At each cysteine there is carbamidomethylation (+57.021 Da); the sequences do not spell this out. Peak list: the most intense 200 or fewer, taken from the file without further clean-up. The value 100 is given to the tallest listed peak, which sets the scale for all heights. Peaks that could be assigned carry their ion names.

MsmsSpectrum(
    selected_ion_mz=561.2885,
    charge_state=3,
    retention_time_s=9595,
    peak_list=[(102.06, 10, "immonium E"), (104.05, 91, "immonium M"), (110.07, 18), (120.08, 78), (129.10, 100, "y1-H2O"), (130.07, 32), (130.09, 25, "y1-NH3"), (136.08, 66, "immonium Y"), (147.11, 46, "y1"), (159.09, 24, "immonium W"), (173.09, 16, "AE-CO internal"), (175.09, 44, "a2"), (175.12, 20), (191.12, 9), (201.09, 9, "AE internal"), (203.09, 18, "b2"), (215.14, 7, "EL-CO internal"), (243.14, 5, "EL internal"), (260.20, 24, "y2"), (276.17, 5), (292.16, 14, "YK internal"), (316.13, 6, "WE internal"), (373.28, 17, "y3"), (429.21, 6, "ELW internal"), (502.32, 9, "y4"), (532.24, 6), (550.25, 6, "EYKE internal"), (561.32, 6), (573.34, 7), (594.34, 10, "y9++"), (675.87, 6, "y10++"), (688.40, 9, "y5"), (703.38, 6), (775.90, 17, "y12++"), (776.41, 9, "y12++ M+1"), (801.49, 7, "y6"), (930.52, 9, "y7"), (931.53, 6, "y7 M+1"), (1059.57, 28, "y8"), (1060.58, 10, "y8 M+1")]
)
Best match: MAEYKEELWELLK [99%]
Mods: none
Monoisotopic mass: 1680.8433 Da
Mass error: +0.2 ppm
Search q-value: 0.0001
Order taken from the database: none

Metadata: Digest: trypsin. Acquired on Q Exactive.